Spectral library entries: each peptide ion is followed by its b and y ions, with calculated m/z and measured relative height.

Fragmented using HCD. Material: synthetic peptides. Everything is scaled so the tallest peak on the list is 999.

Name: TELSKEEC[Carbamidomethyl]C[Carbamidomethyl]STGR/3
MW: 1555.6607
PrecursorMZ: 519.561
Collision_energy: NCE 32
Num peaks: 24
175.119 30 y1
231.098 566 b2
232.140 55 y2
290.629 11 y5 2+
333.188 84 y3
344.182 20 b3
370.644 13 y6 2+
420.220 208 y4
431.214 5 b4
559.309 6 b5
563.734 421 y9 2+
580.251 189 y5
607.250 750 y10 2+
612.747 14 b10 2+
663.792 999 y11 2+
688.351 9 b6
728.314 139 y12 2+
740.281 206 y6
817.394 11 b7
869.324 267 y7
977.424 7 b8
998.367 422 y8
1126.462 48 y9
1213.494 37 y10

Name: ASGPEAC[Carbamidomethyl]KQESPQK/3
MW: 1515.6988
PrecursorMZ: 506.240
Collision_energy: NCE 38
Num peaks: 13
147.113 716 y1
159.076 494 b2
372.224 999 y3
459.256 550 y4
538.264 453 y9 2+
588.299 368 y5
602.785 342 y10 2+
651.311 508 y11 2+
679.822 649 y12 2+
716.357 624 y6
723.338 561 y13 2+
844.452 361 y7
1004.483 404 y8

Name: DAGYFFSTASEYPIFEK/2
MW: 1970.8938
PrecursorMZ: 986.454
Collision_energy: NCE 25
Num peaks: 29
147.113 55 y1
187.071 73 b2
244.093 316 b3
276.155 100 y2
407.156 407 b4
423.224 223 y3
536.308 28 y4
554.225 310 b5
633.361 722 y5
701.293 228 b6
709.846 20 y12 2+
783.380 51 y13 2+
788.325 73 b7
796.424 321 y6
864.911 21 y14 2+
889.373 26 b8
925.467 145 y7
960.410 79 b9
1012.499 676 y8
1047.442 17 b10
1083.536 489 y9
1176.484 35 b11
1184.583 459 y10
1271.615 999 y11
1339.548 62 b12
1418.684 958 y12
1549.685 27 b14
1565.752 585 y13
1728.816 16 y14

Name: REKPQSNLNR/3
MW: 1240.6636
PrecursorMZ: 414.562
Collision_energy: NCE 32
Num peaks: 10
175.119 999 y1
286.151 295 b2
289.162 242 y2
402.246 361 y3
414.246 565 b3
414.720 343 y7 2+
420.720 153 b7 2+
516.289 254 y4
603.321 552 y5
828.432 165 y7

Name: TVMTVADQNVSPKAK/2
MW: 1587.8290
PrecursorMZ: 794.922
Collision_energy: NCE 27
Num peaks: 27
147.113 44 y1
201.123 405 b2
218.150 63 y2
332.164 135 b3
346.245 53 y3
433.212 215 b4
443.298 372 y4
529.285 32 y10 2+
530.330 277 y5
532.280 62 b5
578.820 77 y11 2+
603.317 32 b6
629.344 161 y12 2+
686.350 71 b13 2+
694.864 659 y13 2+
718.344 44 b7
743.441 123 y7
744.398 44 y14 2+
871.500 206 y8
986.527 432 y9
1057.564 999 y10
1059.514 73 b10
1146.546 51 b11
1156.632 370 y11
1257.680 378 y12
1371.694 27 b13
1388.720 331 y13

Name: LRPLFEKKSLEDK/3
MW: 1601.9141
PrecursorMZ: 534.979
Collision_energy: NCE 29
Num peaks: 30
147.113 563 y1
240.668 8 b4 2+
262.140 998 y2
270.192 281 b2
314.202 25 b5 2+
360.200 267 y6 2+
378.724 44 b6 2+
391.182 72 y3
424.248 786 y7 2+
442.771 41 b7 2+
480.329 195 b4
488.769 53 y8 2+
504.266 92 y4
506.819 567 b8 2+
550.335 152 b9 2+
562.303 57 y9 2+
591.298 698 y5
606.877 137 b10 2+
618.845 19 y10 2+
627.398 267 b5
667.372 213 y11 2+
671.398 999 b11 2+
719.393 421 y6
728.912 762 b12 2+
756.440 608 b6
847.488 77 y7
884.535 282 b7
976.531 32 y8
1012.630 18 b8
1123.599 14 y9

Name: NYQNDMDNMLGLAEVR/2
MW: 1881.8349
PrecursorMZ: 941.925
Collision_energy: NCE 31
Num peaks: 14
175.119 339 y1
274.187 233 y2
278.114 133 b2
403.230 304 y3
406.172 162 b3
474.267 452 y4
644.373 999 y6
757.457 581 y7
888.497 241 y8
1002.540 395 y9
1117.567 517 y10
1248.608 421 y11
1363.634 351 y12
1477.677 508 y13

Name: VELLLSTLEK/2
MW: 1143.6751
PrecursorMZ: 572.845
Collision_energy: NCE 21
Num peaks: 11
147.113 141 y1
229.118 999 b2
342.202 494 b3
455.286 220 b4
458.789 232 y8 2+
568.370 145 b5
577.319 417 y5
690.403 596 y6
803.487 396 y7
916.571 773 y8
1045.614 127 y9

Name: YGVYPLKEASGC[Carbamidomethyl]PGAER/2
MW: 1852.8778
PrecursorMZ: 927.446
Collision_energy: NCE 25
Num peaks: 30
175.119 75 y1
221.092 69 b2
304.162 20 y2
320.160 353 b3
483.224 123 b4
529.273 206 y5
580.277 58 b5
581.269 52 y11 2+
637.812 15 y12 2+
686.338 999 y13 2+
689.304 33 y6
693.361 82 b6
746.325 92 y7
767.870 508 y14 2+
817.404 87 y15 2+
821.456 91 b7
833.357 172 y8
845.914 58 y16 2+
904.394 245 y9
950.498 106 b8
1021.535 73 b9
1033.437 416 y10
1108.567 54 b10
1161.532 177 y11
1165.589 22 b11
1274.616 57 y12
1325.620 81 b12
1371.669 531 y13
1534.732 36 y14
1679.773 39 b16

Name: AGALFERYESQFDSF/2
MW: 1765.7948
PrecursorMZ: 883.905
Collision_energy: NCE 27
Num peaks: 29
129.066 71 b2
166.086 314 y1
200.103 403 b3
253.118 822 y2
313.187 227 b4
368.145 134 y3
460.255 107 b5
515.214 235 y4
519.256 102 b9 2+
562.772 121 b10 2+
589.298 32 b6
626.801 245 b11 2+
643.272 62 y5
700.336 160 b12 2+
730.304 114 y6
745.399 222 b7
757.849 209 b13 2+
801.365 106 b14 2+
908.462 210 b8
1022.410 30 y8
1037.505 999 b9
1124.537 451 b10
1178.511 80 y9
1252.596 978 b11
1307.554 159 y10
1399.664 366 b12
1454.622 211 y11
1514.691 310 b13
1601.723 23 b14

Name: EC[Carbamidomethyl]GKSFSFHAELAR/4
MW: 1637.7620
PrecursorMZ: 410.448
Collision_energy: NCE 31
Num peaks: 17
175.119 139 y1
246.156 99 y2
290.081 10 b2
348.693 999 y6 2+
359.240 231 y3
422.227 249 y7 2+
431.563 19 y11 3+
450.570 121 y12 3+
465.743 658 y8 2+
488.283 378 y4
503.914 100 y13 3+
539.277 198 y9 2+
559.320 964 y5
582.793 532 y10 2+
696.379 379 y6
843.447 71 y7
930.479 115 y8